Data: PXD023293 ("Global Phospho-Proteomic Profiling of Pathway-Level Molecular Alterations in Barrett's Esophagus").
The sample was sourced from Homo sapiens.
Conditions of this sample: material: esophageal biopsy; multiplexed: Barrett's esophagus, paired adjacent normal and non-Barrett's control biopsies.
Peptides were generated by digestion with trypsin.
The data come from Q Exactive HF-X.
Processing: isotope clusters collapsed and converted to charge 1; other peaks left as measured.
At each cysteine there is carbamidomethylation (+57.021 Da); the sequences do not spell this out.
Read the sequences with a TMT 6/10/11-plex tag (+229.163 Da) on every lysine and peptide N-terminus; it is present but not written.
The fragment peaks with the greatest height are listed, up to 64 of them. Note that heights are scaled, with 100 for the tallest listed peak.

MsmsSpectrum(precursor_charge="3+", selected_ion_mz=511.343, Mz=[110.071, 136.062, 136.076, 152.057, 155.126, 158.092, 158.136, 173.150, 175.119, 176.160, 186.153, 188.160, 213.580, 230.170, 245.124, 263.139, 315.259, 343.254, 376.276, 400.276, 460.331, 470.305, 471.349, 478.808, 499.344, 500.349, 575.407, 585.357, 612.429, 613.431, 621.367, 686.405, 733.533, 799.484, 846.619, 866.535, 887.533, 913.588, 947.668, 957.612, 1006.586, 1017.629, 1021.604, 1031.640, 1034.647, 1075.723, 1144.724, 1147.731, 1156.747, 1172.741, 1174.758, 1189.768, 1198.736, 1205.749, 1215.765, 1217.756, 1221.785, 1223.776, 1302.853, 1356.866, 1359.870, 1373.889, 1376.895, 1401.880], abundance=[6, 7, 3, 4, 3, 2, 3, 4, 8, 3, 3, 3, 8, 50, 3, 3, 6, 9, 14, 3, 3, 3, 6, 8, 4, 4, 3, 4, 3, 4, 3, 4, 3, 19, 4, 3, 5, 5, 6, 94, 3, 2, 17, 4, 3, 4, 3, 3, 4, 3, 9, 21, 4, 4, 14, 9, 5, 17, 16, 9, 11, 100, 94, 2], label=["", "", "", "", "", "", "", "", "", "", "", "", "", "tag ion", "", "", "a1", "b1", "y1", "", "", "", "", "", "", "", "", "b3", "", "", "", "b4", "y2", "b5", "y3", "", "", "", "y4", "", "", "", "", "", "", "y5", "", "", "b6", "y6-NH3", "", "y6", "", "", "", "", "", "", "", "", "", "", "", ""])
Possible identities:
1. LNQTLKK - high
Modified residues: only the fixed ones
Formula: C61[13C]12H129N14[15N]3O17
Protein's organism: Homo sapiens
Residues whose order the peaks leave open: none